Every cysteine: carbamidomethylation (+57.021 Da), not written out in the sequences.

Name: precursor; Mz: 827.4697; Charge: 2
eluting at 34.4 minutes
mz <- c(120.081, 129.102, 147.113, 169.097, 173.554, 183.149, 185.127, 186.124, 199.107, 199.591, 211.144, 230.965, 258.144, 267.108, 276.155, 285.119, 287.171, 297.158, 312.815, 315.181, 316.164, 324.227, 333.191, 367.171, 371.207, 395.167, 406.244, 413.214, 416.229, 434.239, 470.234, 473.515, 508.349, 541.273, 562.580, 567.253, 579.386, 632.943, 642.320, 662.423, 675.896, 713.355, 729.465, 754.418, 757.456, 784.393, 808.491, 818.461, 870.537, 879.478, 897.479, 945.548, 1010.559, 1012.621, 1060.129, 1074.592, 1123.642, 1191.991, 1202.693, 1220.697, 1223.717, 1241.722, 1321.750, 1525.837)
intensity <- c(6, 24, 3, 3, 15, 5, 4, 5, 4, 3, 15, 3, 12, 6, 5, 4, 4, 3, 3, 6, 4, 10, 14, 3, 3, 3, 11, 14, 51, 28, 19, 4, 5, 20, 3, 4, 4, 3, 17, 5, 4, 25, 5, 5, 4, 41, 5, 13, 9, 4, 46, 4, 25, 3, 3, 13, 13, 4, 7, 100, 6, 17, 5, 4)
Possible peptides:
1) KGFTPLILAATAGHEK 99%
Mods: none | Molecular formula: C76H124N20O21 | Residues whose order the peaks leave open: none
Interpreted peaks:
120.081	imm F
129.102	y1-H2O
147.113	y1
169.097	b2-NH3
183.149	int(PL-CO)
185.127	int(LA)
186.124	b2
199.107	int(TP)
211.144	int(PL)
258.144	y2-H2O
267.108	int(HE)
276.155	y2
315.181	b3-H2O
316.164	b3-NH3
324.227	int(PLI)
333.191	b3
367.171	int(TAGH)
395.167	int(AGHE)
406.244	a4
413.214	y3
416.229	b4-H2O
434.239	b4
470.234	y4
508.349	int(PLILA)
541.273	y5
579.386	int(PLILAA)
642.320	y6
713.355	y7
729.465	a7
754.418	b15++
757.456	b7
784.393	y8
818.461	prec-H2O++
870.537	b8
897.479	y9
1010.559	y10
1012.621	b10
1123.642	y11
1202.693	y12-H2O
1220.697	y12
1223.717	b13-H2O
1241.722	b13
1321.750	y13
1525.837	y15

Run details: The protease used was trypsin. What were the spectra measured on? Orbitrap Fusion.